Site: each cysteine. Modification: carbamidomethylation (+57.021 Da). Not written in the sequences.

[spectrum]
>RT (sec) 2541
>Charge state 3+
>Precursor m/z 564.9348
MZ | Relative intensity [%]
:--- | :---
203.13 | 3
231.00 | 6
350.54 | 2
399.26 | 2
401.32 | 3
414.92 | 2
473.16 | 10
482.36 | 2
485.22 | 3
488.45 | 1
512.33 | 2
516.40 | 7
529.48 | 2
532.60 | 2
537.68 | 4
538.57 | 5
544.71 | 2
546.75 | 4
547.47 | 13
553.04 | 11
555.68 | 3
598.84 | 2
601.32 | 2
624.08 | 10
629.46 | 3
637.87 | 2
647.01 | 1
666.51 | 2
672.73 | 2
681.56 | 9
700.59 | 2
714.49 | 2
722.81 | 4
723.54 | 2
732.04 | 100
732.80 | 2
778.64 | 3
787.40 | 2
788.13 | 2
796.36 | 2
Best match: TETDGDMDKAIDLLR
Match confidence: 90%
Mods: none
Theoretical neutral mass: 1691.8036 Da
Mass error: -12.4 ppm
Intensity explained: 61%
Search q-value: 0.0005
Protein match: Elongation factor Ts (tsf, P80700)
Protein positions: 27-41
Taxon: Bacillus subtilis
Specificity: one end was not made by the enzyme
Order not fixed by the main ion series: G5-K9, L13-R15
Labelled peaks: 203.13 -> a(2); 231.00 -> b(2); 401.32 -> y(3); 516.40 -> y(4); 624.08 -> y(11)^2+; 629.46 -> y(5); 681.56 -> y(12)^2+; 700.59 -> y(6); 732.04 -> y(13)^2+; 787.40 -> y(14)-18^2+; 796.36 -> y(14)^2+

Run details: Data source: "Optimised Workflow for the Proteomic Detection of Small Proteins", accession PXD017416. Source species: Bacillus subtilis subsp. subtilis str. 168. Conditions of this sample: strain: 168 trp+; material: cells (intracellular proteins); extract: Arg-C digest; method: LTQ Orbitrap Elite, CID. The peptide ions were fragmented by CID. Fragment masses are of low resolution, good to about 0.5 m/z.